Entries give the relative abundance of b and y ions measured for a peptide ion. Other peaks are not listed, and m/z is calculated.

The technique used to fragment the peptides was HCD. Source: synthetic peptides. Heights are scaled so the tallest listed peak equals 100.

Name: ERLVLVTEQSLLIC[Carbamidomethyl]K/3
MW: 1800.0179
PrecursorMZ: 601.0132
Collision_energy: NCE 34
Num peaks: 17
147.113 81 y1
307.143 82 y2
399.235 6 b3
406.255 6 b7 2+
420.228 49 y3
498.303 27 b4
533.312 38 y4
611.388 100 b5
646.396 22 y5
710.456 74 b6
733.428 48 y6
811.504 32 b7
861.486 25 y7
940.546 35 b8
990.529 18 y8
1091.577 11 y9
1155.637 4 b10

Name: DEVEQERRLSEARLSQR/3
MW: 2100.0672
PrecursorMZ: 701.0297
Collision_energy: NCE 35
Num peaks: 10
175.119 92 y1
245.077 77 b2
344.145 15 b3
365.720 100 y6 2+
390.210 8 y3
503.294 15 y4
521.749 8 b8 2+
530.299 15 y9 2+
608.349 15 y10 2+
686.329 23 b11 2+

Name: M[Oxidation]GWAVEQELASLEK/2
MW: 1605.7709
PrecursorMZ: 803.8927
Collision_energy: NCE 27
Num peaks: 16
147.113 11 y1
205.064 15 b2
276.155 10 y2
389.239 11 y3
391.143 85 b3
462.181 41 b4
476.271 23 y4
547.309 16 y5
561.249 18 b5
660.393 12 y6
789.435 11 y7
818.350 7 b7
917.494 29 y8
1046.536 79 y9
1145.605 70 y10
1216.642 100 y11

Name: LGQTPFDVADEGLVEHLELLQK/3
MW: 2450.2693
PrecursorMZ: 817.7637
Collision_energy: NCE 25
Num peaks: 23
147.113 1 y1
171.113 3 b2
275.171 2 y2
299.171 19 b3
388.255 2 y3
400.219 28 b4
501.340 2 y4
630.382 2 y5
639.874 1 y11 2+
704.396 2 y12 2+
743.466 2 y6
761.909 2 y13 2+
797.428 8 y14 2+
846.962 5 y15 2+
880.525 2 y7
904.475 6 y16 2+
978.010 5 y17 2+
1009.568 3 y8
1026.536 100 y18 2+
1077.060 23 y19 2+
1108.636 2 y9
1169.600 5 y21 2+
1278.742 1 y11

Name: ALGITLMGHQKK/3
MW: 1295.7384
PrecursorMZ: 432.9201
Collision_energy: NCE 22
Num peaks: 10
147.113 1 y1
185.128 10 b2
242.150 2 b3
421.239 1 y7 2+
471.763 10 y8 2+
528.305 3 y9 2+
556.816 100 y10 2+
597.347 2 y5
613.358 6 y11 2+
728.387 2 y6

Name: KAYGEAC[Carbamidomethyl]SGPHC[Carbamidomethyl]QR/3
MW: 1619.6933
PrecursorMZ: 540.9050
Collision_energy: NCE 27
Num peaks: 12
200.139 11 b2
349.164 5 y5 2+
463.208 11 y3
501.206 5 y8 2+
536.724 21 y9 2+
601.245 11 y10 2+
629.756 47 y11 2+
697.320 11 y5
711.288 100 y12 2+
746.806 84 y13 2+
754.341 11 y6
841.373 11 y7

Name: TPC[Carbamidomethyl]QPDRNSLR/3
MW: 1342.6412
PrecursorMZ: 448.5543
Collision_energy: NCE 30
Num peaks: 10
175.119 7 y1
199.108 4 b2
323.193 10 y5 2+
375.235 2 y3
429.233 30 y7 2+
489.278 2 y4
493.262 25 y8 2+
573.278 100 y9 2+
621.804 60 y10 2+
645.379 1 y5